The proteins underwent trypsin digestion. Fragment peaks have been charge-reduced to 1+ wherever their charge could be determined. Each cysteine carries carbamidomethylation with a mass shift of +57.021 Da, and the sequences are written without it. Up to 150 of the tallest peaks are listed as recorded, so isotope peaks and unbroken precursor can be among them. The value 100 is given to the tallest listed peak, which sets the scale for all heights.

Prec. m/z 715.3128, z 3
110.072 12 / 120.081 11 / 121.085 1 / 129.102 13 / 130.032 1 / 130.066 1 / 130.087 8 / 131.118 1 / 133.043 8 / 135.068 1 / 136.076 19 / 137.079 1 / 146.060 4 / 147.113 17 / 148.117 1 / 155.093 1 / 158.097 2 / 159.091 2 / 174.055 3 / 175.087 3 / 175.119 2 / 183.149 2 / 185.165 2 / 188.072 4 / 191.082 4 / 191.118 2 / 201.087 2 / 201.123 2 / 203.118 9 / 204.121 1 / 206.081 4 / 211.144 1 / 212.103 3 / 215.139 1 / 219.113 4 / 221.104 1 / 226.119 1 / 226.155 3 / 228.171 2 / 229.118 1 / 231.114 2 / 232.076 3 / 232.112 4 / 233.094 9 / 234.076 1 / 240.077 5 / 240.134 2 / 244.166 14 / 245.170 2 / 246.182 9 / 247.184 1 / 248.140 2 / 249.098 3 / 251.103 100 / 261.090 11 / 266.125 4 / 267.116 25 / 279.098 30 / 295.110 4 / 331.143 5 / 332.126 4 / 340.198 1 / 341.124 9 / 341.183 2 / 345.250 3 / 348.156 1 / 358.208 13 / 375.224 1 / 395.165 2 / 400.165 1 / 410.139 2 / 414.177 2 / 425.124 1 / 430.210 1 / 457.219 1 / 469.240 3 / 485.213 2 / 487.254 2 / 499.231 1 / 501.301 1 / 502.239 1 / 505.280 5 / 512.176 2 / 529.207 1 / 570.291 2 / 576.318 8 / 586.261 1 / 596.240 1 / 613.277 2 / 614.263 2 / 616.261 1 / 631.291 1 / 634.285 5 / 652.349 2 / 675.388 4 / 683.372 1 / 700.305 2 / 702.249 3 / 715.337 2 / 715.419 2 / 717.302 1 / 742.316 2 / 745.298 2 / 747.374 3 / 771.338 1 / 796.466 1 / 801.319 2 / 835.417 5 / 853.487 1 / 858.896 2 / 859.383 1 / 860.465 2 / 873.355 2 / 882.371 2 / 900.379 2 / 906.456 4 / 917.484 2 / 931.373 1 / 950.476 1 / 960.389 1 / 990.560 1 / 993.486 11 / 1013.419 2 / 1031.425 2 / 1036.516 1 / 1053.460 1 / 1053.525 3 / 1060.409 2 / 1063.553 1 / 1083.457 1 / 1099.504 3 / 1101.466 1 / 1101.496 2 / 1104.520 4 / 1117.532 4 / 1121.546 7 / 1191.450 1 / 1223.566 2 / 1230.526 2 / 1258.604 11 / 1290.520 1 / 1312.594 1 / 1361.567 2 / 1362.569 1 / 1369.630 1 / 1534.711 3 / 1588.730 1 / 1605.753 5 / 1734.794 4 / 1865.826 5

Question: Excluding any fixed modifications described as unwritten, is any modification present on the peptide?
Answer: None.

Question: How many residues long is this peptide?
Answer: The peptide has 18 residues.

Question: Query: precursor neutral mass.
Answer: It comes to 2142.917 Da, via (m/z − 1.00728) × 3.

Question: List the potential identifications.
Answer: DYMEAFEHQSACVACVVK 0.99

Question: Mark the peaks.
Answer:
immonium H	110.072
immonium F	120.081
immonium F M+1	121.085
y1-18	129.102
y1-17	130.087
immonium C(cam)	133.043
immonium Y	136.076
immonium Y M+1	137.079
y1	147.113
y1 M+1	148.117
internal AF-28	191.118
internal EA	201.087
internal AF	219.113
y2-18	228.171
internal AC	232.076
y2	246.182
y2 M+1	247.184
a2	251.103
b2-18	261.090
internal HQ	266.125
internal YM-28	267.116
b2	279.098
internal YM	295.110
internal ACV	331.143
internal MEA	332.126
y3	345.250
internal EAF	348.156
internal EHQ	395.165
b3	410.139
internal FEH	414.177
internal VACV	430.210
internal AFEH	485.213
y4	505.280
y5	576.318
y6	675.388
y7	835.417
y15-18^2	858.896
y15-17^2	859.383
y8	906.456
y9	993.486
y10-17	1104.520
y10	1121.546
y11	1258.604
y12-18	1369.630
y13	1534.711
y14-17	1588.730
y14	1605.753
y15	1734.794
y16	1865.826

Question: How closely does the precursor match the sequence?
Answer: The error is -0.3 ppm, given a calculated m/z of 715.3130.

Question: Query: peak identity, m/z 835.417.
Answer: What appears at m/z 835.417 is y7, namely the last 7 residues (CVACVVK), charge 1+.

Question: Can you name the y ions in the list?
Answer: y1, y2, y3, y4, y5, y6, y7, y8, y9, y10, y11, y13, y14, y15 and y16.

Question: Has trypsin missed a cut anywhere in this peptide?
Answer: None.